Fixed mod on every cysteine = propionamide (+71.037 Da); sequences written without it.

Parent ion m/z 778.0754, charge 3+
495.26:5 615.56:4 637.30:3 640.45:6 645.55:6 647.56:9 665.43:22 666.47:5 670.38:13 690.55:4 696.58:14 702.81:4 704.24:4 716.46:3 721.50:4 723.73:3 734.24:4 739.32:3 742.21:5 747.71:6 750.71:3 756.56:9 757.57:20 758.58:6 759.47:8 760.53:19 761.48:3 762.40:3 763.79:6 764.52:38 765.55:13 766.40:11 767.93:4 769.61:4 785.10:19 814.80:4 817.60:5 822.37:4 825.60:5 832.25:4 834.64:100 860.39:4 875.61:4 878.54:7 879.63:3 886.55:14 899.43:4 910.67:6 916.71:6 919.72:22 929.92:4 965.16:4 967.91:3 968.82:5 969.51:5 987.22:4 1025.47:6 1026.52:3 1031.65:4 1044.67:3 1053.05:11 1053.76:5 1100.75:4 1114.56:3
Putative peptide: GGIPAVGIVPNNEDIESPGLLDR
P(correct): 90%
Close rivals: -
Monoisotopic mass: 2331.2070 Da | Precursor mass error: -1.1 ppm | Matched intensity: 53% | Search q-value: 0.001
Assignments: {"495.26": "b6", "665.43": "b8", "666.47": "b8 isotope", "670.38": "y6", "757.57": "y7", "758.58": "y7 isotope", "764.52": "b9", "765.55": "b9 isotope", "785.10": "y14^2", "834.64": "y15^2", "886.55": "y8", "919.72": "y17^2", "1053.05": "y20^2", "1114.56": "y10"}

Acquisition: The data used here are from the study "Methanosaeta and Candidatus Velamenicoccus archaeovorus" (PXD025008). Metaproteomics of a methanogenic limonene-degrading enrichment culture containing Methanosaeta and the Omnitrophica (OP3) epibiont Candidatus Velamenicoccus archaeovorus, to study its predatory metabolism. Two replicate cultures were split by differential centrifugation into three cell fractions (10kS cells, 100S aggregates, 100S cells), each separated by SDS-PAGE into 10 gel slices. Conditions of this sample: run type: fraction series; organism: Methanosaeta and Candidatus Velamenicoccus archaeovorus (enrichment culture); material: cells; medium: methanogenic medium with limonene as carbon source; extract: 10 000 S pellet (10kS cells); fraction: gel slice 02. Digest: trypsin. The mass spectrometer used was LTQ Orbitrap Velos, with CID as the fragmentation method. The fragment scans are low resolution (about ±0.5 m/z).